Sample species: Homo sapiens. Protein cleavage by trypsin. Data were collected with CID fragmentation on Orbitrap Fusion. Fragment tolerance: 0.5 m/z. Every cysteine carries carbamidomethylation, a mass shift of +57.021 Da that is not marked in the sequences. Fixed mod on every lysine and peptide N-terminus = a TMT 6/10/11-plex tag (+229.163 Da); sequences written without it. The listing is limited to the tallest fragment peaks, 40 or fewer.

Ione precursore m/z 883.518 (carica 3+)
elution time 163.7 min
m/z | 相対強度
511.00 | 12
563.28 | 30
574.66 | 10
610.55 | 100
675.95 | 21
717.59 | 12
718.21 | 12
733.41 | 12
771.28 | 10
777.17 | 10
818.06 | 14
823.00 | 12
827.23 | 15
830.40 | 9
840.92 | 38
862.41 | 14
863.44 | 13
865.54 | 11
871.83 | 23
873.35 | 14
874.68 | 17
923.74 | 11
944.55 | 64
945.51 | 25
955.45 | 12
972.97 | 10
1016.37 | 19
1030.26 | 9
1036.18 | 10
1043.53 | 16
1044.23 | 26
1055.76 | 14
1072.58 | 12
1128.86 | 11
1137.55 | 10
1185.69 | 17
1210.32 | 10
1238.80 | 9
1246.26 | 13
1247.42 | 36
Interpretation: YGLPVNFQAMLLQPNKK [very likely]
Modified residues: only the fixed ones
Share of listed intensity explained: 41%
Backbone bonds with an ion: 10 of 16
Neutral mass: 2647.532 Da
Stretches of unproven order: Y1-L3, P4-N6, F7-Q8, P14-N15
Fragment matches: 610.55: b9^2; 944.55: y4; 563.28: b3; 675.95: b10^2; 1185.69: y6; 1043.53: y14^2; 873.35: b6; 1072.58: y5; 733.41: y2; 574.66: b8^2; 1137.55: b16^2